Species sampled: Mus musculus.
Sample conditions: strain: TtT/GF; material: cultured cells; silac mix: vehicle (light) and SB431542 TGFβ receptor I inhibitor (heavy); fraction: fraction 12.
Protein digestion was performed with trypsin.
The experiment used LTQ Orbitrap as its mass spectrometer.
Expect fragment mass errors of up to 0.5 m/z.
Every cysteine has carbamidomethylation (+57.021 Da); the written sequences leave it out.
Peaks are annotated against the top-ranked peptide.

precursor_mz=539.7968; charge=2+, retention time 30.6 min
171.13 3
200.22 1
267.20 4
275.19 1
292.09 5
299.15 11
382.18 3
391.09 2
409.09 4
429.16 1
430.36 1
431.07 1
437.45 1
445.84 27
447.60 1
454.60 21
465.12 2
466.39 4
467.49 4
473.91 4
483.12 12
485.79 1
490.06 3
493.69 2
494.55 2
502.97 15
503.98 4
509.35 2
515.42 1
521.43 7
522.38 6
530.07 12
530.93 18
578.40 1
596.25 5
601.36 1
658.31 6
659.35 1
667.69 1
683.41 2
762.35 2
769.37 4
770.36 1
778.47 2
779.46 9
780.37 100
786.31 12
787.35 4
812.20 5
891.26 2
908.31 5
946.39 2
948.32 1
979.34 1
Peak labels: b2+ at 171.13, y2+ at 267.20, b3+ at 299.15, y3+ at 382.18, y8-H2O++ at 445.84, y8++ at 454.60, y4+ or b5+ at 483.12, p-H2O++ at 530.93, y6+ at 683.41, y7+ at 780.37, b8+ at 812.20, y8-NH3+ at 891.26
Candidate: VAQPSITDNK[Label:13C(6)]
Posterior probability: 0.99
PTMs: a heavy SILAC label on K10; Calculated monoisotopic mass: 1077.5762 Da; Mass error: +2.7 ppm; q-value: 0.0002; Protein: Filamin-A (Flna, Q8BTM8); Protein's organism: Mus musculus; Precursor neutral mass: 1077.579 Da; Order taken from the database: V1-A2, S5-T7, N9-K10